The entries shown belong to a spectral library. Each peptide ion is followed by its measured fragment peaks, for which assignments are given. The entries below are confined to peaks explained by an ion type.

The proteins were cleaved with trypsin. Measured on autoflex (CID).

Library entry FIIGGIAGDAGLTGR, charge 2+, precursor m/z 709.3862
228.132	6	int. IGG
233.167	18	a2
261.162	35	b2
299.170	4	int. GGIA
333.185	8	y3
374.243	7	b3
413.261	4	b4-18
446.270	4	y4
488.281	22	b5
503.288	15	y5
573.374	13	a6
574.334	17	y6
601.372	26	b6
635.857	5	y14^2
672.401	15	b7
689.353	12	y7
746.379	89	y8
817.412	86	y9
844.456	4	b9
930.500	16	y10
987.523	48	y11
1044.542	86	y12
1157.629	100	y13
1417.779	45	precursor
Reliability: 99%